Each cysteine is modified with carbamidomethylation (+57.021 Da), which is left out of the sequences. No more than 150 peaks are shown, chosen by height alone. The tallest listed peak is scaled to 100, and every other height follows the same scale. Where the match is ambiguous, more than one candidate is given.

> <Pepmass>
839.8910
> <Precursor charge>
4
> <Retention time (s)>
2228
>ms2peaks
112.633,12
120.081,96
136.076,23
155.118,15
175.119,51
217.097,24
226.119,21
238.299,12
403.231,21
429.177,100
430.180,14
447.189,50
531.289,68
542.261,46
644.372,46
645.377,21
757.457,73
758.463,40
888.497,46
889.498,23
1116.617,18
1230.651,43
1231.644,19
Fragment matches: y1 +R at 175.119, y3 +LD at 403.231, y4 +Q at 531.289, y5 +L at 644.372, y6 +L at 757.457, y7 +M at 888.497, y9 +DL at 1116.617, y10 +N at 1230.651, b4 at 447.189, b4-H2O at 429.177, b5-H2O at 542.261, internal PQ at 226.119, imm. F at 120.081, imm. Y at 136.076, b4-H2O M+1 at 430.180, y5 M+1 at 645.377, y6 M+1 at 758.463, y7 M+1 at 889.498, y10 M+1 at 1231.644
Possible sequences:
#1 (pyro)-QTFSISSM(ox)SENGYDPQQNLNDLMLLQLDR (probable, 90%)
Modified residues: cyclisation to pyroglutamate on the N-terminus and oxidation on M8 | Elemental formula: C142H222N38O52S2 | Bonds covered: 9 of 28 | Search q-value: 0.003 | Protein match: Azurocidin (AZU1, P20160) | Neutral mass: 3355.535 Da | Stretches of unproven order: Q1-S4, I5-L19, D21-L22, L27-D28

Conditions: This sample is of Homo sapiens origin. Sample conditions: material: sputum. Protease used: trypsin. Run on Q Exactive HF.